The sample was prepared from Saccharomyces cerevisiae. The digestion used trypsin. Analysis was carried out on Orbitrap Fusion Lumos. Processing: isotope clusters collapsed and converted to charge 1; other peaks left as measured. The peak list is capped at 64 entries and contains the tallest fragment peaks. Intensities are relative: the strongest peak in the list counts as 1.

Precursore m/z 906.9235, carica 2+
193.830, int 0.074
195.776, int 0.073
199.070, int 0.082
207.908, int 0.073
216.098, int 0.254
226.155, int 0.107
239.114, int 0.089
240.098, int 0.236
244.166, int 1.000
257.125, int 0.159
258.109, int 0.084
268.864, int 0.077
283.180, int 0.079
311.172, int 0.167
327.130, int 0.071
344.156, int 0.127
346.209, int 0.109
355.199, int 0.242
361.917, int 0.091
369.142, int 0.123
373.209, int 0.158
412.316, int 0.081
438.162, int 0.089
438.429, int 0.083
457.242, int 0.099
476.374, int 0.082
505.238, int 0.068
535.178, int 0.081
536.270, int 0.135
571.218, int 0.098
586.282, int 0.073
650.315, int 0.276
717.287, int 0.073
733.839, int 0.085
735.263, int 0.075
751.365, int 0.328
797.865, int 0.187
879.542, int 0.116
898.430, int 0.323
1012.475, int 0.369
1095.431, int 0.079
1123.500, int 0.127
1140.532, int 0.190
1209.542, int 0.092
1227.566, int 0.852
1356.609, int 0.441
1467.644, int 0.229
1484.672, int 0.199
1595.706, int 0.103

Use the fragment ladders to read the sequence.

For the precursor at m/z 906.9235 in charge state 2+, the neutral mass is 1811.832 Da.

y series, C-terminal residue first, counted from water plus a proton (19.018):
y2 244.166: +225.148 = a gap that could be K + P
y3 373.209: +129.043 = E
y4 536.270: +163.061 = Y
y5 650.315: +114.045 = N
y6 751.365: +101.050 = T
y7 898.430: +147.065 = F
y8 1012.475: +114.045 = N
y9 1140.532: +128.057 = Q
y10 1227.566: +87.034 = S
y11 1356.609: +129.043 = E
y12 1484.672: +128.063 = Q
Step from the last y ion to MH+: 328.17 = a gap (residues unknown)

The b series is read from the N-terminus and starts from a proton (1.007):
b? 457.242: +456.235 = a gap (residues unknown)
b? 586.282: +129.040 = E

What the steps support is (328.17 Da)QESQNFTNYE(225.148 Da); they leave the rest open.

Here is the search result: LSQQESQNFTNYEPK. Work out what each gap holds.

- LSQ: calculated 328.175, observed 328.17
- PK: calculated 225.148, observed 225.148
Its calculated mass is 1811.833 Da, and the precursor gives 1811.832.

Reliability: 99%
Assigned peaks: 244.166 (y2) | 373.209 (y3) | 536.270 (y4) | 650.315 (y5) | 751.365 (y6) | 898.430 (y7) | 1012.475 (y8) | 1140.532 (y9) | 1227.566 (y10) | 1356.609 (y11) | 1484.672 (y12) | 457.242 (b4) | 586.282 (b5) | 226.155 (y2-H2O) | 355.199 (y3-H2O) | 1123.500 (y9-NH3) | 1467.644 (y12-NH3) | 733.839 (y12-H2O++) | 1595.706 (y13-NH3) | 797.865 (y13-H2O++) | 311.172 (b3-H2O) | 216.098 (internal SQ) | 240.098 (internal QE-H2O) | 257.125 (internal QQ) | 258.109 (internal QE) | 344.156 (internal SQQ)